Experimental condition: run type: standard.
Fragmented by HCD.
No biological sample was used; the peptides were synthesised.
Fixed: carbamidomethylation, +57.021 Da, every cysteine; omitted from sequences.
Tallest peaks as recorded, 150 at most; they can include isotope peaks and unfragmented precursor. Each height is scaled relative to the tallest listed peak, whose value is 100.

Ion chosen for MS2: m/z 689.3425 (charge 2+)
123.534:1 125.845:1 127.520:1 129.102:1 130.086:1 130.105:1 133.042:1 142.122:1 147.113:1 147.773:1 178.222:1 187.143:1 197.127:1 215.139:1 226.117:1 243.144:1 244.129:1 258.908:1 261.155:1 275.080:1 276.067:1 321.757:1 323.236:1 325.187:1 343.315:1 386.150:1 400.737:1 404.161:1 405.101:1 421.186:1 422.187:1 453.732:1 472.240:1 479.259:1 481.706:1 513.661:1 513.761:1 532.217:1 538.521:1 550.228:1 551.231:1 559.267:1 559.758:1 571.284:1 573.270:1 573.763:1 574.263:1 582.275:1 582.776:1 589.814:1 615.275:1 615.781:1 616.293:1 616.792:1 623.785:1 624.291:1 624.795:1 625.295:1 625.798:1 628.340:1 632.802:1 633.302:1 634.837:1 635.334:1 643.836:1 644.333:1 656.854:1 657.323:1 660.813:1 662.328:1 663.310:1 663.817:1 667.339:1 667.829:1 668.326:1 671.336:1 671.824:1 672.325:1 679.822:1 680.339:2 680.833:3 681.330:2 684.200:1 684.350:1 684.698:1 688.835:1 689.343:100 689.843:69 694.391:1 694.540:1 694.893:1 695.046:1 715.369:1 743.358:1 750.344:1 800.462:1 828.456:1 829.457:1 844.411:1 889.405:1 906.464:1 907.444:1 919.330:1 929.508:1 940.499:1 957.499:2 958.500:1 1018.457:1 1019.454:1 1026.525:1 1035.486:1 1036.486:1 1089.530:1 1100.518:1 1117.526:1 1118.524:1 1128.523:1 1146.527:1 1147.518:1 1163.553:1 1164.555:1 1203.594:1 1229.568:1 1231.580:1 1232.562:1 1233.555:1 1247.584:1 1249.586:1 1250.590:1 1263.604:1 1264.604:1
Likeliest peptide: ITQERSLECNK
Probability correct: 99%
Mods: only the fixed ones; Chemical formula: C55H96N18O21S; Theoretical neutral mass: 1376.6718 Da; Precursor error: -1.0 ppm; Backbone bonds with an ion: 10 of 10; Precursor neutral mass: 1376.670 Da
Peaks accounted for: y1-H2O at 129.102; y1-NH3 at 130.086; y1-H2O isotope at 130.105; imm. C(cam) at 133.042; y1 at 147.113; a2 at 187.143; b2-H2O at 197.127; b2 at 215.139; y2-H2O at 243.144; y2-NH3 at 244.129; y2 at 261.155; internal-CN at 275.080; b3-H2O at 325.187; y3-NH3 at 404.161; y3 at 421.186; y3 isotope at 422.187; y7++ at 453.732; b4 at 472.240; b8++ at 479.259; y4-H2O at 532.217; y4 at 550.228; y4 isotope at 551.231; b9++ at 559.267; y9-H2O++ at 573.270; y9-NH3++ at 573.763; y9-NH3++ isotope at 574.263; y9++ at 582.275; y9++ isotope at 582.776; b10++ at 616.293; b10++ isotope at 616.792; y10-H2O++ at 623.785; y10-NH3++ at 624.291; y10-NH3++ isotope at 624.795; y10-NH3++ 2nd isotope at 625.295; y10-NH3++ 3rd isotope at 625.798; b5 at 628.340; y10++ at 632.802; y10++ isotope at 633.302; y5 at 663.310; parent-H2O++ at 680.339; parent-NH3++ at 680.833; parent-NH3++ isotope at 681.330; parent++ at 689.343; parent++ isotope at 689.843; b6 at 715.369; y6 at 750.344; a7 at 800.462; b7 at 828.456; b7 isotope at 829.457; y7-NH3 at 889.405; a8 at 929.508; b8 at 957.499; b8 isotope at 958.500; y8-NH3 at 1018.457; y8-NH3 isotope at 1019.454; y8 at 1035.486; y8 isotope at 1036.486; a9 at 1089.530; b9-NH3 at 1100.518; b9 at 1117.526; b9 isotope at 1118.524; y9-NH3 at 1146.527; y9 at 1163.553; y9 isotope at 1164.555; b10 at 1231.580; y10-NH3 at 1247.584; y10 at 1264.604